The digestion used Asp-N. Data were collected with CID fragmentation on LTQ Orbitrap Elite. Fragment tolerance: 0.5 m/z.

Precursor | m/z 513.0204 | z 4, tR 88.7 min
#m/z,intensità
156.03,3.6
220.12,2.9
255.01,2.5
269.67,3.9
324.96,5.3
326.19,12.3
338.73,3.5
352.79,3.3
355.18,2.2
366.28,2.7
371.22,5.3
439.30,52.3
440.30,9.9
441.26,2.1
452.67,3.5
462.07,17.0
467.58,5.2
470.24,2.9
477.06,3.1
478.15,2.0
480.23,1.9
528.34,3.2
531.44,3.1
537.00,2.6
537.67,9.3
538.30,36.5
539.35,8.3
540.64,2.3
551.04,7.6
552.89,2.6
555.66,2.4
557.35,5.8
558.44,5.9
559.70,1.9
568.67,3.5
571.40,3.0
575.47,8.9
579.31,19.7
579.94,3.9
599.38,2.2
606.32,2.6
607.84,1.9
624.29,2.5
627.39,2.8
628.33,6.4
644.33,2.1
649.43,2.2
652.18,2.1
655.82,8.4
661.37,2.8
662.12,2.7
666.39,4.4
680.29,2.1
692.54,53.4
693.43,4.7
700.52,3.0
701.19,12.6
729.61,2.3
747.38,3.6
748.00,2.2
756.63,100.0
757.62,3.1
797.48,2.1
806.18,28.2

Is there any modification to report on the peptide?
Yes. On the peptide: carbamidomethylation on C7.

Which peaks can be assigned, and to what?
y1 +H at 156.03; y3 +AV at 326.19; y4 +L at 439.30; y5 +V at 538.30; y6 +Q at 666.39; b5 at 557.35; b10 2+ at 579.31; b12 2+ +PE at 692.54; b12 3+ at 462.07; b13 2+ +Q at 756.63; b14 2+ +V at 806.18; b14 3+ at 537.67; b15 3+ +L at 575.47; y4 13C at 440.30

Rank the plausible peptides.
DKISLFC[+57.0215]HVGPEQVLAVH [99%]

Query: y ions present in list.
y1, y3, y4, y5 and y6.

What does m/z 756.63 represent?
m/z 756.63 = b13 2+; the first 13 residues (DKISLFCHVGPEQ), charge 2+.

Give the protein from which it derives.
CTP synthase (ura7, O42644), residues 226 to 243.